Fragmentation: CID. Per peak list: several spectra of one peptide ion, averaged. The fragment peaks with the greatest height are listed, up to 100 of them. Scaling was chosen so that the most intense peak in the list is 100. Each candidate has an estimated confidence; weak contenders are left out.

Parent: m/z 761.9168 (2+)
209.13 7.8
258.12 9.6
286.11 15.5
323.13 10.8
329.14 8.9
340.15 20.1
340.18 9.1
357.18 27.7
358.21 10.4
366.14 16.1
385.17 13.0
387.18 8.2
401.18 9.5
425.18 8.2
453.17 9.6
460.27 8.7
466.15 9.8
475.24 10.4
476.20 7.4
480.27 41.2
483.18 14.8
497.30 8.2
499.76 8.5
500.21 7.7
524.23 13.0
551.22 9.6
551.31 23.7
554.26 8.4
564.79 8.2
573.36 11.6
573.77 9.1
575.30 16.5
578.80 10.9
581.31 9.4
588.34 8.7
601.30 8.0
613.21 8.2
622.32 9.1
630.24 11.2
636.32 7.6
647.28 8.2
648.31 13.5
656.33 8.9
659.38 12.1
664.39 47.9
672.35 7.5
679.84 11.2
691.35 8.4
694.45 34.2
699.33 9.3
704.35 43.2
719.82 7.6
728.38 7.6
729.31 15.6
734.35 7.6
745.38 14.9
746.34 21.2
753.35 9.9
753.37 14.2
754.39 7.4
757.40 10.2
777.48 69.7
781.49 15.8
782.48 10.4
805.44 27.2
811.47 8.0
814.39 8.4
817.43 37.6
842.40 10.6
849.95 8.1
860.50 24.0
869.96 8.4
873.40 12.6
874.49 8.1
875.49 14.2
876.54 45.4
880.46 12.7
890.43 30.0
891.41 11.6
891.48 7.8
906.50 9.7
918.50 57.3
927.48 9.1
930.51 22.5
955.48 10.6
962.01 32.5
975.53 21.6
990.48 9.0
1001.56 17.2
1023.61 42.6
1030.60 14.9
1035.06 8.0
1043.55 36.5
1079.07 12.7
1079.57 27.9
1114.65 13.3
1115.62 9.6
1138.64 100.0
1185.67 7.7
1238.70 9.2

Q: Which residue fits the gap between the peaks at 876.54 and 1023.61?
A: The difference is 147.07, which corresponds to phenylalanine (F), residue mass 147.07.

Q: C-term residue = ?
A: K = lysine.

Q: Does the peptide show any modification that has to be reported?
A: No, none.

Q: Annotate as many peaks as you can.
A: y4 (480.27) | y5 (551.31) | y6 (664.39) | y7 (777.48) | y8 (876.54) | y9 (1023.61) | y10 (1138.64) | b3 (286.11) | b4 (385.17) | b5 (500.21) | b6 (647.28) | b7 (746.34) | b10 (1043.55) | b5-NH3 (483.18) | b6-NH3 (630.24) | b7-NH3 (729.31) | b8-NH3 (842.40) | b9-NH3 (955.48) | a3 (258.12) | a4 (357.18) | precursor-NH3²⁺ (753.37) | internal NVD (329.14)

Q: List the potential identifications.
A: GNNVDFVLLAGYLK (99%)

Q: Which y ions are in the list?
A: y4, y5, y6, y7, y8, y9 and y10.

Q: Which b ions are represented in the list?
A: b3, b4, b5, b6, b7 and b10.

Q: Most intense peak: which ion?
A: The identity of the m/z 1138.64 peak is y10: the last 10 residues (DFVLLAGYLK), charge 1+.